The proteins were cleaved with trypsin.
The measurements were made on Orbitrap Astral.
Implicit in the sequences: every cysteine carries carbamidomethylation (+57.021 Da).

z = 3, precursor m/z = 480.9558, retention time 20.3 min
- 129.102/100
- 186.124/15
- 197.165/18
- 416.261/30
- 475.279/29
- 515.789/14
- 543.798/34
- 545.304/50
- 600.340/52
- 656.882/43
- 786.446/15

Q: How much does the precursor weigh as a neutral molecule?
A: M = (m/z − 1.00728) × 3 = 1439.846 Da.

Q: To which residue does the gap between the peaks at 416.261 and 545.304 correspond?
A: The interval measures 129.043 and matches glutamate (E), residue mass 129.043.

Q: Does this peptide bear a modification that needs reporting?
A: No modification to report.

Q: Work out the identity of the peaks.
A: 186.124 [internal GK], 416.261 [y4], 475.279 [precursor-17(3+)], 543.798 [y10(2+)], 545.304 [y5], 600.340 [y11(2+)], 656.882 [y12(2+)], 786.446 [y7]

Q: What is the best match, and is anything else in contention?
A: KLLGKDQLEALGR
ID confidence: near certain, 99%

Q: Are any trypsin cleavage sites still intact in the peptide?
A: Uncut after K1 and K5; total 2.